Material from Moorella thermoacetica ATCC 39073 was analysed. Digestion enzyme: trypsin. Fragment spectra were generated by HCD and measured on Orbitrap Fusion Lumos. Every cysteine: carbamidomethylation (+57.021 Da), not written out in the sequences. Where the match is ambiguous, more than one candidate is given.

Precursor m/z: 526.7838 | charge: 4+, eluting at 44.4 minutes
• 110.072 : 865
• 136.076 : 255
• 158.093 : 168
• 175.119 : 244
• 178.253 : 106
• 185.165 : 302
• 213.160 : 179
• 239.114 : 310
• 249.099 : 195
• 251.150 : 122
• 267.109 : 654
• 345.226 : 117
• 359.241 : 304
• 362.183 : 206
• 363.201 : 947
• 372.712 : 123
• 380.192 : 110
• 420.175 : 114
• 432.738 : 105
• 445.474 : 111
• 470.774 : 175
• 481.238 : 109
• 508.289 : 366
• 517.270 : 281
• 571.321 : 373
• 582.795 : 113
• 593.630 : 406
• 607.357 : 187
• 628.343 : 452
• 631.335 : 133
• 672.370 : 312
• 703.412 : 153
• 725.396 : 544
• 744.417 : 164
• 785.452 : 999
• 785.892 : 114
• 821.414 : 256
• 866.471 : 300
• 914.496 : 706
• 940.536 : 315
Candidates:
  VLIHAYSDHQPVHVYLGR (99%)
Monoisotopic mass: 2103.1014 Da | Intensity explained: 37% | Backbone bonds with an ion: 10 of 17 | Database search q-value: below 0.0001 | Order not fixed by the main ion series: V1-L2, Y6-Q10, P11-V12, L16-G17
Peaks accounted for:
175.119,y1
345.226,y3
508.289,y4
607.357,y5
744.417,y6
372.712,y6++
940.536,y8
470.774,y8++
785.892,y13++
821.414,y14++
593.630,y15+++
445.474,y15++++
213.160,b2
582.795,b10++
158.093,y1-NH3
185.165,a2
110.072,immonium H
136.076,immonium Y